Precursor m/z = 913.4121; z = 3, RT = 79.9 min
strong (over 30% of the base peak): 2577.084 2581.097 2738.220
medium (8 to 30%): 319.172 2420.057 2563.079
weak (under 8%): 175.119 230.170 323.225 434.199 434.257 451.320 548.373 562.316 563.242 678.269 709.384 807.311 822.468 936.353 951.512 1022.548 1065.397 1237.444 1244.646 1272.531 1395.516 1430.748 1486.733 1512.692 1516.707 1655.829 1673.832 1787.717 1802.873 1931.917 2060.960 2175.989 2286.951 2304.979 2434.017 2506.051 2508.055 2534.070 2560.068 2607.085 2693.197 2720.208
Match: unidentified
Precursor neutral mass: 2737.214 Da

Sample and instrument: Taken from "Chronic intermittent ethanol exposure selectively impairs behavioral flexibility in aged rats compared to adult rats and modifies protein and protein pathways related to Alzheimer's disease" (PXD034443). The sample was obtained from Rattus norvegicus. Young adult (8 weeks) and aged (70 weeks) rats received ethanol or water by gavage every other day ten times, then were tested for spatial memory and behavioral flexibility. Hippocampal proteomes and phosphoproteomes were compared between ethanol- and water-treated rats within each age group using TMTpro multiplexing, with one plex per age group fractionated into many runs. The digest was prepared with trypsin. The experiment used Q Exactive HF as its mass spectrometer.